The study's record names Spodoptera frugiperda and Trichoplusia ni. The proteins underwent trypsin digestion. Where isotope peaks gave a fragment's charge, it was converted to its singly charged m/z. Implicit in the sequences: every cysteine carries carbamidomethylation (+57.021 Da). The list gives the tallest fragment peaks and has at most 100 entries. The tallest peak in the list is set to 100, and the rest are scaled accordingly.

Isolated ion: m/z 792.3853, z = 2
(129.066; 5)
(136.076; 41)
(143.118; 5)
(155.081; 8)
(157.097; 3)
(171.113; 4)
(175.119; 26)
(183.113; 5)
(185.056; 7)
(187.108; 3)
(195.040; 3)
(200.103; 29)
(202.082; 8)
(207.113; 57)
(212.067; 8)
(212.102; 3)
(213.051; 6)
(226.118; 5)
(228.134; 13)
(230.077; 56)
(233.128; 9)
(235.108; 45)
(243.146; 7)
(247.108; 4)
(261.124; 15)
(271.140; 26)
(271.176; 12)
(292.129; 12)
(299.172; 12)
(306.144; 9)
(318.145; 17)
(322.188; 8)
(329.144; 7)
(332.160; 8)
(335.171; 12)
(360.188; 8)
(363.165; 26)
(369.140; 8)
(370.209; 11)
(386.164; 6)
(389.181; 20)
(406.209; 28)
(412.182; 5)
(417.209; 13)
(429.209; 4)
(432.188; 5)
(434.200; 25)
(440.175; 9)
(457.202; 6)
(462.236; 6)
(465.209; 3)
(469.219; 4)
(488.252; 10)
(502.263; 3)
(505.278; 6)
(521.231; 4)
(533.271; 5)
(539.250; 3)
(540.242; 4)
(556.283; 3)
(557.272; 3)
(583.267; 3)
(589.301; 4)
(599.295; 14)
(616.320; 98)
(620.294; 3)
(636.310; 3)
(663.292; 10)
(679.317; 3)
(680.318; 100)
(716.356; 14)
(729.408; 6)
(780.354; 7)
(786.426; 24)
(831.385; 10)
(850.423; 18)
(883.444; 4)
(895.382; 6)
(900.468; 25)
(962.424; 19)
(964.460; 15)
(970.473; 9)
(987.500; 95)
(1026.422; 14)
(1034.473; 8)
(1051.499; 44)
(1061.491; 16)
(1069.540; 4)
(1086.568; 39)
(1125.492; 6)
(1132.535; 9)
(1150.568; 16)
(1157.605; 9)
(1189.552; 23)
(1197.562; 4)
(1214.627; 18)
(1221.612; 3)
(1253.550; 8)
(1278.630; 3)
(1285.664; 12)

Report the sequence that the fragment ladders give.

Neutral mass 1582.756 Da (precursor m/z 792.3853, 2+).

y series, read from the C-terminus, beginning at water plus a proton (19.018):
y1 175.119: +156.101 = R
y2 322.188: +147.069 = F
y3 469.219: +147.031 = M(+15.99)
y4 583.267: +114.048 = N
y5 680.318: +97.051 = P
y7 850.423: +170.105 = a gap that could be A + V, or G + L/I
y8 964.460: +114.037 = N
y9 1051.499: +87.039 = S
y10 1150.568: +99.069 = V
y11 1221.612: +71.044 = A
y12 1278.630: +57.018 = G
Subtract the last y ion from the whole peptide (MH+): 305.13 = a gap of unknown composition

b ions: N-terminus first, starting mass one proton (1.007):
b2 235.108: +234.101 = a gap that could be A + Y, or F + S, or H + P
b3 306.144: +71.036 = A
b4 363.165: +57.021 = G
b5 434.200: +71.035 = A
b6 533.271: +99.071 = V
b7 620.294: +87.023 = S

From these steps alone: <234.101>AGAVSN<170.105>PNM(+15.99)FR.

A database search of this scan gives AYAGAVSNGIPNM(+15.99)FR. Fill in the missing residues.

The gap of 234.101 is AY, calculated 234.100.
The gap of 170.105 is GI, calculated 170.106.
The whole peptide comes to 1582.756 Da, against 1582.756 measured.

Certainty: 99%
Fragment ions:
136.08  imm. Y
175.12  y1
200.10  int. AGA
207.11  a2
228.13  int. GAV
235.11  b2
292.13  int. YAG
299.17  int. AGAV
306.14  b3
322.19  y2
335.17  a4
363.17  b4
406.21  a5
417.21  y7-NH3++
434.20  b5
469.22  y3
505.28  a6
533.27  b6
583.27  y4
616.32  y5-CH4SO
620.29  b7
663.29  y5-NH3
680.32  y5
729.41  y6-CH4SO
786.43  y7-CH4SO
850.42  y7
900.47  y8-CH4SO
964.46  y8
987.50  y9-CH4SO
1034.47  y9-NH3
1051.50  y9
1086.57  y10-CH4SO
1150.57  y10
1157.61  y11-CH4SO
1214.63  y12-CH4SO
1221.61  y11
1278.63  y12
1285.66  y13-CH4SO